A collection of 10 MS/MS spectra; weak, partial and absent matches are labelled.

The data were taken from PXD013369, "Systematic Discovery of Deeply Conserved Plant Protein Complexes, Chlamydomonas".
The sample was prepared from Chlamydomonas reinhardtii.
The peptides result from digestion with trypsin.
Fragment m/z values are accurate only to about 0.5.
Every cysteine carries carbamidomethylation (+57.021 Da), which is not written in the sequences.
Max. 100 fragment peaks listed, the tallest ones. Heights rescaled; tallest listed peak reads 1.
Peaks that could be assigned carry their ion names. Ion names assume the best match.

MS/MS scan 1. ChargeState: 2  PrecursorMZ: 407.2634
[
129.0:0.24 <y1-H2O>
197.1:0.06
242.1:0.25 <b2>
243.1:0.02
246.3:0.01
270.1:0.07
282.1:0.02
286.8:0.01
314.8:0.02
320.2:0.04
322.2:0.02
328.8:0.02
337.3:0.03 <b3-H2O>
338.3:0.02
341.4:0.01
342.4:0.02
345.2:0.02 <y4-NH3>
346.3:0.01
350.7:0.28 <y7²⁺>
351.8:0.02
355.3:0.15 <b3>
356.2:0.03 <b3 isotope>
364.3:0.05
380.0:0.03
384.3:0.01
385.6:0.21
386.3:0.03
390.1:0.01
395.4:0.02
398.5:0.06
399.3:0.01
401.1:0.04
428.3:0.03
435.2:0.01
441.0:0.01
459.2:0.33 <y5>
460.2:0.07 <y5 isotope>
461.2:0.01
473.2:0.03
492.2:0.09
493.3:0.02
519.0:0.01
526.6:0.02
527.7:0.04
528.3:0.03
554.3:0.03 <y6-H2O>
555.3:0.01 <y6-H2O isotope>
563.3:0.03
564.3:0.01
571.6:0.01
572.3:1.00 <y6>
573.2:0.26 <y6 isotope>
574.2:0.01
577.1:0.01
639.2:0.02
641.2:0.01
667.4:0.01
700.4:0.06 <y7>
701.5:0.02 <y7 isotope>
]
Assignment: IKLPSGAK [80%] / other [20%]
Precursor neutral mass: 812.512 Da

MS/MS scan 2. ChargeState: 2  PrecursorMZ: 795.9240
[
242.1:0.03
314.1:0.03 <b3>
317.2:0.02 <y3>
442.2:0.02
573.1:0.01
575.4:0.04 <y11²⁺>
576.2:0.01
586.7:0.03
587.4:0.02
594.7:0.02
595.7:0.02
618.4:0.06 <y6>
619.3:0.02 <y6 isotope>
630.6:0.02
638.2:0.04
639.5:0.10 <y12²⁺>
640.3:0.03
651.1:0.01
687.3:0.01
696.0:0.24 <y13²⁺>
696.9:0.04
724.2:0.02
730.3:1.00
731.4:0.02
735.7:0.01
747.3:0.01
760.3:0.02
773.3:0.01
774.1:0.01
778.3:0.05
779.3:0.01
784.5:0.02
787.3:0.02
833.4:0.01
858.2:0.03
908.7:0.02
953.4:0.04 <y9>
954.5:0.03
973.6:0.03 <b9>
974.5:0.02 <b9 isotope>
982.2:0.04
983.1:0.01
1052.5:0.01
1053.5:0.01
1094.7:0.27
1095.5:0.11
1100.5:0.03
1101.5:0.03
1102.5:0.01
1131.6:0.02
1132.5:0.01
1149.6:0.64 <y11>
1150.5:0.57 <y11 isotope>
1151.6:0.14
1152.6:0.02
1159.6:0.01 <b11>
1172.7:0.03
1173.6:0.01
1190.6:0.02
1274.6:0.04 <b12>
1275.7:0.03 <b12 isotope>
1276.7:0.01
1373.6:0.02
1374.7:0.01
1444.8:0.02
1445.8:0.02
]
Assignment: AELKPVYGDSVDVAK [99%]
Formula: C71H115N17O24
Explained intensity: 43%
Precursor neutral mass: 1589.833 Da

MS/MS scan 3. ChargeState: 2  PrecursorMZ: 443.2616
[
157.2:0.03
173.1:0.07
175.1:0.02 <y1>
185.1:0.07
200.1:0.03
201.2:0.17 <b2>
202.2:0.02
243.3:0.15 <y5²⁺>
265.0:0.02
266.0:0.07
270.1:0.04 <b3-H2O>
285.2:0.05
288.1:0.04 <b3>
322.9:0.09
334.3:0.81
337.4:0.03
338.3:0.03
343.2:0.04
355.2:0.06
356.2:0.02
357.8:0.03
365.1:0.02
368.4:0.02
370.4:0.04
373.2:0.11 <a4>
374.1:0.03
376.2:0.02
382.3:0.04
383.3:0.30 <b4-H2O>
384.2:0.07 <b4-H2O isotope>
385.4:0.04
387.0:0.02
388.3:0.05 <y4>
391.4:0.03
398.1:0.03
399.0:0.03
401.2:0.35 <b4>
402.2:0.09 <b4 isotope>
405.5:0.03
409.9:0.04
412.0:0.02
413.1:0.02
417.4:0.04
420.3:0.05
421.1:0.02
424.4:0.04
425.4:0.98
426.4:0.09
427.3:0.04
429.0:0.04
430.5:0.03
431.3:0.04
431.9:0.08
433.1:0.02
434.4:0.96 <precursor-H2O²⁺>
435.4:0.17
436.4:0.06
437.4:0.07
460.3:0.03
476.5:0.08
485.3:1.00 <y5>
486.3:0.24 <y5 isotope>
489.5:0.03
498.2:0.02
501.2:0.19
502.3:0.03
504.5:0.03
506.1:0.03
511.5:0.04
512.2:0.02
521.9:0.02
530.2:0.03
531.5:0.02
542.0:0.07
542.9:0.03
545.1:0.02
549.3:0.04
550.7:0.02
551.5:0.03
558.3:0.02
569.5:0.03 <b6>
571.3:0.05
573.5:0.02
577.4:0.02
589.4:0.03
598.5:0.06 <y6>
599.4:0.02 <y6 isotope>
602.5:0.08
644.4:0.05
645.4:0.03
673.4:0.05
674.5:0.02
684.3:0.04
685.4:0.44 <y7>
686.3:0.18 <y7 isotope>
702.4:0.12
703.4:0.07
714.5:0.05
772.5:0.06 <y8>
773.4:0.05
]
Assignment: LSSLPAAAR [99%]
Formula: C38H68N12O12
Explained intensity: 46%
Precursor neutral mass: 884.509 Da

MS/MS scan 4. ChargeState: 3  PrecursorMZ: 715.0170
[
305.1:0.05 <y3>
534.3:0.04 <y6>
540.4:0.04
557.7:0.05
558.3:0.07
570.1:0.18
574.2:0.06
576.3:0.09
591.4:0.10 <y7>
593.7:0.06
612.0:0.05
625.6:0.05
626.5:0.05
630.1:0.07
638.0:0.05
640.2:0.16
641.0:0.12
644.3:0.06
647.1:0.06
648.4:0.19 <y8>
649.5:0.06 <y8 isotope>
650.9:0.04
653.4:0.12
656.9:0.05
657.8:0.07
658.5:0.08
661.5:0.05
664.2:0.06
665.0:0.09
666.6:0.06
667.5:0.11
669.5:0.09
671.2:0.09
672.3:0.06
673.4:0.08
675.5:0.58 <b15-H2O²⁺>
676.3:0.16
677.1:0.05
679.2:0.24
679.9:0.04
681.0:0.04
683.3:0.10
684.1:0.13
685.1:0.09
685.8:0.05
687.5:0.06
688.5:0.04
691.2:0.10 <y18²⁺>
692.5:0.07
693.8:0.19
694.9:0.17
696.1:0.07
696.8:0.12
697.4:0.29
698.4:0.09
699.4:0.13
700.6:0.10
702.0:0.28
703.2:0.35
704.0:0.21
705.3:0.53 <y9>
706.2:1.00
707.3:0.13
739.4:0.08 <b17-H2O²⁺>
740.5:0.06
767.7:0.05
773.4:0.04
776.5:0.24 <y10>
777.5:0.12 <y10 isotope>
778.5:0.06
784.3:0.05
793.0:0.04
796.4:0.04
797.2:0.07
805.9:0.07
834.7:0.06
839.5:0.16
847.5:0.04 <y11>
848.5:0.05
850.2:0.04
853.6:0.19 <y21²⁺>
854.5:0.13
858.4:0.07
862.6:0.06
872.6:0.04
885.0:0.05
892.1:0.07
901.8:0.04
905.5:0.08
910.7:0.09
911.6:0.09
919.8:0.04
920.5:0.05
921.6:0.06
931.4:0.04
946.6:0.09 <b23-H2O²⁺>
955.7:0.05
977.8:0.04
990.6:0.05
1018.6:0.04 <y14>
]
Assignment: QPVLSTHSSSTGGGAAGGGSAAASK [99%]
Formula: C86H143N29O35
Explained intensity: 23%
Precursor neutral mass: 2142.029 Da

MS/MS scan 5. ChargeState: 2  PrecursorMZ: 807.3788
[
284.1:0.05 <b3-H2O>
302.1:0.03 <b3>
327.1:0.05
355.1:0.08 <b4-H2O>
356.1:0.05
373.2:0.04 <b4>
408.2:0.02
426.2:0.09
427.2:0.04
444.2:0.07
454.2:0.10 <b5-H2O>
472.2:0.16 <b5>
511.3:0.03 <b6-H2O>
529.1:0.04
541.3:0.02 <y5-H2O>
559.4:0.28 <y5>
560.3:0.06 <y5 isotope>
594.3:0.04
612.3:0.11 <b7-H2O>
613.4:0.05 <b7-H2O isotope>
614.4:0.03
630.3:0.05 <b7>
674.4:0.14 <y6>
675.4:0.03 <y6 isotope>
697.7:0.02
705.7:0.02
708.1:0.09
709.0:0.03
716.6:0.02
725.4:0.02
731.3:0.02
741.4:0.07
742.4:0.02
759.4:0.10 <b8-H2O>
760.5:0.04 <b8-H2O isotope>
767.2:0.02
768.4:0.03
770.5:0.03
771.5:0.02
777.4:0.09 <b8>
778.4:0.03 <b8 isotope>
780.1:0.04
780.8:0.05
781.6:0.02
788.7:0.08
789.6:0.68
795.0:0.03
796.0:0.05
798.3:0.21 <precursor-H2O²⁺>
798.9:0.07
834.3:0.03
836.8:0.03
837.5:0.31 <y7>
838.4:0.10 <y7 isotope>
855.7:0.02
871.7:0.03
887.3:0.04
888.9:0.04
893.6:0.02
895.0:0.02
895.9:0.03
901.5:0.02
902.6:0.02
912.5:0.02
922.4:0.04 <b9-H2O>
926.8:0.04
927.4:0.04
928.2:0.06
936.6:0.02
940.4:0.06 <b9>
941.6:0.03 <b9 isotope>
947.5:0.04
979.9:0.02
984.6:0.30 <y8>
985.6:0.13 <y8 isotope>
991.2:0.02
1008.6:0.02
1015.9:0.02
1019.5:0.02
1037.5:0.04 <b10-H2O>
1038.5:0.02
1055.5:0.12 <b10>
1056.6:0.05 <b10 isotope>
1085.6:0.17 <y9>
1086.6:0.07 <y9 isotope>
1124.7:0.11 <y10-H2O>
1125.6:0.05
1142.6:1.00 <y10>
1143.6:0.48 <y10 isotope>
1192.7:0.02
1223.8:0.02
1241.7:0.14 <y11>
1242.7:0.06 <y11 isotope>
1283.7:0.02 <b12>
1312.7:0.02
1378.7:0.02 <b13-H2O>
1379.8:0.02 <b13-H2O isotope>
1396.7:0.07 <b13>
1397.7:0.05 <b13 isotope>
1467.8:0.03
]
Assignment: EGDAVGTFYDPMIAK [99%]
Formula: C72H108N16O24S
Explained intensity: 66%
Precursor neutral mass: 1612.743 Da

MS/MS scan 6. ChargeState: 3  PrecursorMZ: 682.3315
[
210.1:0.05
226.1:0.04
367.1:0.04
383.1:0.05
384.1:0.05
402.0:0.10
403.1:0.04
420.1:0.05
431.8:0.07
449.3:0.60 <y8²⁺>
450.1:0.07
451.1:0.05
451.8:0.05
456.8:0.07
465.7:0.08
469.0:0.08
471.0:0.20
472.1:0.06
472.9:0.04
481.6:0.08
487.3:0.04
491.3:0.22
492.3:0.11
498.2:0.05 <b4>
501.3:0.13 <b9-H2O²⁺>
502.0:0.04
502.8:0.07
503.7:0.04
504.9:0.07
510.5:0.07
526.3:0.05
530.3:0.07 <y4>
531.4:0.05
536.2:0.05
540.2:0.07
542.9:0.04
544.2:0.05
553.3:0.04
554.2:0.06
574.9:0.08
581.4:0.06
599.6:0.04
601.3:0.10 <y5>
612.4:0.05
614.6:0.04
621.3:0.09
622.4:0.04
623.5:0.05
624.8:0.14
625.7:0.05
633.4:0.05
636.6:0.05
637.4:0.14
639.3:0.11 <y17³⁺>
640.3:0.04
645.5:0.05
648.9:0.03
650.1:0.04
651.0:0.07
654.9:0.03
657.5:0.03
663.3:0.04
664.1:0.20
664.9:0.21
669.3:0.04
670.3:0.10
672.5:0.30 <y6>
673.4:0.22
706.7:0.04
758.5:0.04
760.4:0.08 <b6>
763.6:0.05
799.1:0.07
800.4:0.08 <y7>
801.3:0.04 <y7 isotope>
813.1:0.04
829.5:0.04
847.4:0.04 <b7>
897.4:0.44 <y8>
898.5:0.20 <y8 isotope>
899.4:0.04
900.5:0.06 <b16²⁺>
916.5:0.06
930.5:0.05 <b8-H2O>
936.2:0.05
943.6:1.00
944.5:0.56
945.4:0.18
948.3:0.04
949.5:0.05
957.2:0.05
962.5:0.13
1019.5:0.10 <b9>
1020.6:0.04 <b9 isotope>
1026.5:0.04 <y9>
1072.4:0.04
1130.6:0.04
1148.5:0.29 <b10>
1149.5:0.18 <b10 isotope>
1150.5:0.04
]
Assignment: ERPDVYSTAEPQAAFHAR [99%]
Formula: C89H133N27O29
Explained intensity: 30%
Precursor neutral mass: 2043.973 Da

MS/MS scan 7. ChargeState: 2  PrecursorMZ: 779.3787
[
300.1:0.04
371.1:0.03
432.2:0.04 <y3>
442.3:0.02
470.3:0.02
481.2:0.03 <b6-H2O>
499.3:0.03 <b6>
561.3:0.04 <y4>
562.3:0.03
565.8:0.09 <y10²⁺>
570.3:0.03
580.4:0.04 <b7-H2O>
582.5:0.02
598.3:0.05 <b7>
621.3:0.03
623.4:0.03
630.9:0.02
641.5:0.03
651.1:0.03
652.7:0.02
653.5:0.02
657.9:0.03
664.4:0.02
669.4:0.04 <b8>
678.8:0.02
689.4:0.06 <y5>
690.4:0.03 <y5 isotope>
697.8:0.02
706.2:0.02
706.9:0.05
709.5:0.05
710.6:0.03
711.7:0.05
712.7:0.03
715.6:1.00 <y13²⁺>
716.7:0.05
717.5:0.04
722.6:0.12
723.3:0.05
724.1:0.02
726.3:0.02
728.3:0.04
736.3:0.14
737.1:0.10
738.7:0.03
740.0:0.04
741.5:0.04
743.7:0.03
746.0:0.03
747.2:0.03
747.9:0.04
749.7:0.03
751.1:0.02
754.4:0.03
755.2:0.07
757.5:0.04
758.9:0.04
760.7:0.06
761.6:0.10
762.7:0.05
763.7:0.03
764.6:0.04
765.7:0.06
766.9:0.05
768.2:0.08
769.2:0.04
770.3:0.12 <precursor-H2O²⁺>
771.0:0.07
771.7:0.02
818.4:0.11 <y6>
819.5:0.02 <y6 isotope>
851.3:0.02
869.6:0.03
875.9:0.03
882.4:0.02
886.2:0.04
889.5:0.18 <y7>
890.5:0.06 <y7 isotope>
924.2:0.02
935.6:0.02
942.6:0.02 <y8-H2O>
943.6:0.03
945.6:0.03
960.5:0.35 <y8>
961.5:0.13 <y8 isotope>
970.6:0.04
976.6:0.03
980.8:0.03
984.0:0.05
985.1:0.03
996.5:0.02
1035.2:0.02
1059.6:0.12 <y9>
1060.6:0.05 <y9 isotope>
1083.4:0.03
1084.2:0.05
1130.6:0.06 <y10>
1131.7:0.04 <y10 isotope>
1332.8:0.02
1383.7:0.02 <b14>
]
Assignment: GAPSDAVAAEQEKER [99%]
Formula: C63H104N20O26
Explained intensity: 48%
Precursor neutral mass: 1556.743 Da

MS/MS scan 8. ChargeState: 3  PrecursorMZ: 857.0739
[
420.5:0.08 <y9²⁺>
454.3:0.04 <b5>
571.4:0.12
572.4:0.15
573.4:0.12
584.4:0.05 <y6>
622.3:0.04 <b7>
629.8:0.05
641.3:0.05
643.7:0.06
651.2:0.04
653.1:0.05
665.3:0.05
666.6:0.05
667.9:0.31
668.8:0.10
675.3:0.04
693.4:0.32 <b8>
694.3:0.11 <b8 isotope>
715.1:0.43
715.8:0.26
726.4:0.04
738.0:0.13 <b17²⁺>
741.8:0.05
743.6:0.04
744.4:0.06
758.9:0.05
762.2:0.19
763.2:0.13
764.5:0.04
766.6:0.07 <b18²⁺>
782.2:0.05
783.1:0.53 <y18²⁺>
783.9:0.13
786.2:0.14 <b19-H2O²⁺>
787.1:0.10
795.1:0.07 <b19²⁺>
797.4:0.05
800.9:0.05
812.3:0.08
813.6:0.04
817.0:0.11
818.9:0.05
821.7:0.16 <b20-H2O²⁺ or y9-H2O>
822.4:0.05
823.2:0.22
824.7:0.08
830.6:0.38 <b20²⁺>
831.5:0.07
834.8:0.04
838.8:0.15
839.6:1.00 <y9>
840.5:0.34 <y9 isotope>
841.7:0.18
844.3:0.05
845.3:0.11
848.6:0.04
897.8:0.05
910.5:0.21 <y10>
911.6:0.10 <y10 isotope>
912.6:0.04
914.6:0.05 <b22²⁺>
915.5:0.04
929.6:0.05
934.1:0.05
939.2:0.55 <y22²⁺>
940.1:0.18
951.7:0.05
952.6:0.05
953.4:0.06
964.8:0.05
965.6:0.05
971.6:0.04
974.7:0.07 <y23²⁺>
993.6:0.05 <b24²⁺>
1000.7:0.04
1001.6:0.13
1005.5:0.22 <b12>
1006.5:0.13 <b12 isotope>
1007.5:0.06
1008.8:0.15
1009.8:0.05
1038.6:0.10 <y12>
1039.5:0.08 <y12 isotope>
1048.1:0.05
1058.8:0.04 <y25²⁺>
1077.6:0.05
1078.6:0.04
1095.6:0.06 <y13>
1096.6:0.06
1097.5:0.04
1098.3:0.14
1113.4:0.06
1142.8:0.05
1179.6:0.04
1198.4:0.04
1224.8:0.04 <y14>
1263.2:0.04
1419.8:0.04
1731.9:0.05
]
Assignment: GGSHDPAAPGSAPGGEEGGAAPTGPAAAVR [99%]
Formula: C106H165N35O40
Explained intensity: 46%
Precursor neutral mass: 2568.200 Da

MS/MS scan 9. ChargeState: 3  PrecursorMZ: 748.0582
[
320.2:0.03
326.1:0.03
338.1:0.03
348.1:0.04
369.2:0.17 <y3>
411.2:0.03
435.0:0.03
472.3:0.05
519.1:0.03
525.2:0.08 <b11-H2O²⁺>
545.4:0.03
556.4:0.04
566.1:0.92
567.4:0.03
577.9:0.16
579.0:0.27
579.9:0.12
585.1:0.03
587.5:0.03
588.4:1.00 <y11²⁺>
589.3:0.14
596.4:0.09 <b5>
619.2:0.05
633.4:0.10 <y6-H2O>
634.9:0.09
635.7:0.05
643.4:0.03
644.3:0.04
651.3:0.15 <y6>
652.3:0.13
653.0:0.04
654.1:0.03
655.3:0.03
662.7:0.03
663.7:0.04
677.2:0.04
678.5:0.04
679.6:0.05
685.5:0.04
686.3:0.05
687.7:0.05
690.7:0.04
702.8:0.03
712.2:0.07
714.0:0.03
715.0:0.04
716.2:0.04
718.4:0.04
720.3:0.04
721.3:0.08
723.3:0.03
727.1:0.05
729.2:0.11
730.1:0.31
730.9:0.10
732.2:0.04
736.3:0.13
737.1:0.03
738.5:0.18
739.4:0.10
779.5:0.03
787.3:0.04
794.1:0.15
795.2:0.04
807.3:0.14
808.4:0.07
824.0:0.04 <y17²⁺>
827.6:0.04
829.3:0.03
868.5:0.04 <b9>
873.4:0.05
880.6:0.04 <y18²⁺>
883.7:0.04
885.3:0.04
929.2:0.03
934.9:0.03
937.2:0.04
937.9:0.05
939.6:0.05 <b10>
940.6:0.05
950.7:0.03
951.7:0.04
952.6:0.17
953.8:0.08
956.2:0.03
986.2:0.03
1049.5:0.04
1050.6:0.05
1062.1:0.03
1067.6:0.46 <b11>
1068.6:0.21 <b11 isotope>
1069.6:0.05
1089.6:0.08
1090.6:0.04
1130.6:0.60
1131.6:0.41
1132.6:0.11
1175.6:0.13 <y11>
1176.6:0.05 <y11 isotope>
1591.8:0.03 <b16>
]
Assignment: QLQLLGSGAAQPPDSQPGQPPR [98%]
Formula: C96H156N30O32
Explained intensity: 27%
Precursor neutral mass: 2241.153 Da

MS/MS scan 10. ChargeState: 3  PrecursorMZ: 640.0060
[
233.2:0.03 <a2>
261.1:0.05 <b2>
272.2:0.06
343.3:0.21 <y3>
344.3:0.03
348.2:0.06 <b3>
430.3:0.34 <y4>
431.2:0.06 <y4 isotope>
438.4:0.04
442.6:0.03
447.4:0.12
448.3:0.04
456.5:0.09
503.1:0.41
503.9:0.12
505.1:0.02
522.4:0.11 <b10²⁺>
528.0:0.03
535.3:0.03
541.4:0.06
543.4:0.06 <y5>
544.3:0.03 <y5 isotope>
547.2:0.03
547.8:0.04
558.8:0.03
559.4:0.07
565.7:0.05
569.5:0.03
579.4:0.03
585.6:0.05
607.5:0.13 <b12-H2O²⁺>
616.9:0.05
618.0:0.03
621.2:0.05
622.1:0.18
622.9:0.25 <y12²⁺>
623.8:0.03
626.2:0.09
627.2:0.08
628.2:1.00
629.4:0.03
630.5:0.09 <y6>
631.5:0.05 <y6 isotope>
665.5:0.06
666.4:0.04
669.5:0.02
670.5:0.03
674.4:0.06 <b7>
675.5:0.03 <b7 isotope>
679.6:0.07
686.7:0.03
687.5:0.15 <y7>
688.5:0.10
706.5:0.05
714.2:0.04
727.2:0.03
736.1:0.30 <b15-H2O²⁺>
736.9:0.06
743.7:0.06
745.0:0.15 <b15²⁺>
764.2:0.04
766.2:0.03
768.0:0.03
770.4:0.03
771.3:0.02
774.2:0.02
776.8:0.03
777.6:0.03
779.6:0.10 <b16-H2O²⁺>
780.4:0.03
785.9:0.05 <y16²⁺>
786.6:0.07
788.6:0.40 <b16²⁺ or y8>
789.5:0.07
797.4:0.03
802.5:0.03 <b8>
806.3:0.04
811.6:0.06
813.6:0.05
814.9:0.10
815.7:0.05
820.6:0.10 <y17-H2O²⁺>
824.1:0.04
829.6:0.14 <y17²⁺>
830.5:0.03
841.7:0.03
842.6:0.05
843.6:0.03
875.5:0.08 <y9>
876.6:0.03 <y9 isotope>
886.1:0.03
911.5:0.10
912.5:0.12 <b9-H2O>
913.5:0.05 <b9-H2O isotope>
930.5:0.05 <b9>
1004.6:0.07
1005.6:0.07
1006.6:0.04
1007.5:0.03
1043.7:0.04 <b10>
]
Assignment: FLSPTGAQQLSTGSLSAPR [99%]
Formula: C83H136N24O28
Explained intensity: 41%
Precursor neutral mass: 1916.996 Da